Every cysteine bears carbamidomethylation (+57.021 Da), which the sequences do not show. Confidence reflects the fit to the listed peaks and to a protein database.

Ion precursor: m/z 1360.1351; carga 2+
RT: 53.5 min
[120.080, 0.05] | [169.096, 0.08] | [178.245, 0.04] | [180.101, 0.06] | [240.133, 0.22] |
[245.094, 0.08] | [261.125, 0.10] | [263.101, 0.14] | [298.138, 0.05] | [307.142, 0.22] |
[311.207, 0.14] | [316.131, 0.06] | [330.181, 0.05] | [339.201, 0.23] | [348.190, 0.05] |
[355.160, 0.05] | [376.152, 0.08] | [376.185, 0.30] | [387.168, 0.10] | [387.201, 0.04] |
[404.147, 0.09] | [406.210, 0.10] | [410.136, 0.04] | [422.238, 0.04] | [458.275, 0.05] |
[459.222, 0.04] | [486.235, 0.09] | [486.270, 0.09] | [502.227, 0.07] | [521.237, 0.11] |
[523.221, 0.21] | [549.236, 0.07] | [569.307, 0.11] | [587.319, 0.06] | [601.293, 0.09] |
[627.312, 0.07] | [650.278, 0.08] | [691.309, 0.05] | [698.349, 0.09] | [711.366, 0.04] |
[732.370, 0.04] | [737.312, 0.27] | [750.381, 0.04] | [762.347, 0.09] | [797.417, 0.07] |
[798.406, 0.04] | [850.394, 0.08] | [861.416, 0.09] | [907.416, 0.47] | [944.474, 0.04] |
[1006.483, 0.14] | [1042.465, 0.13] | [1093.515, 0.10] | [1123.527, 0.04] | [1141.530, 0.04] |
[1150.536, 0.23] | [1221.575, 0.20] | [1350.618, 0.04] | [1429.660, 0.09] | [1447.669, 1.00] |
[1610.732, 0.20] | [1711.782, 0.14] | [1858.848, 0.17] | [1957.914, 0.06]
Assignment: FDIM(+15.99)PAAVFTYPEAGSVGLSEDVCK, probability 99%
Modifications: oxidation on M4 | Calculated monoisotopic mass: 2718.2557 Da | Precursor mass error: -0.0 ppm | Bond coverage: 21 of 24 | Species: Prevotella intermedia | Neutral mass: 2718.256 Da | Order not fixed by the main ion series: F1-D2, P5-A6, C24-K25
Annotated peaks: y2 307.142 | y3 406.210 | y4 521.237 | y5 650.278 | y6 737.312 | y7 850.394 | y8 907.416 | y9 1006.483 | y10 1093.515 | y11 1150.536 | y12 1221.575 | y13 1350.618 | y14 1447.669 | y15 1610.732 | y16 1711.782 | y17 1858.848 | y18 1957.914 | b2 263.101 | b3 376.185 | b4 523.221 | b6 691.309 | b7 762.347 | b8 861.416 | y14-H2O 1429.660 | b2-H2O 245.094 | b4-CH4SO 459.222 | b6-CH4SO 627.312 | b7-CH4SO 698.349 | b8-CH4SO 797.417 | a3 348.190 | internal PA 169.096 | internal PAA 240.133 | internal IM(+15.99) 261.125 | internal PEA 298.138 | internal M(+15.99)PA 316.131 | internal PAAV 339.201 | internal PEAG 355.160 | internal DIM(+15.99) 376.152 | internal M(+15.99)PAA 387.168 | internal PAAVF 486.270 | internal PAAVFT 587.319 | imm F 120.080

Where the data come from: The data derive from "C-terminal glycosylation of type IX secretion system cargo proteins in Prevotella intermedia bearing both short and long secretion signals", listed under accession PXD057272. The origin of the sample is Prevotella intermedia ATCC 25611 = DSM 20706. Sample conditions: strain: ATCC 25611; medium: brain-heart infusion and tryptic soy broth with hemin, vitamin K and cysteine; time: 24 h growth. Digest: trypsin. Tandem mass spectra were obtained on Orbitrap Fusion Lumos.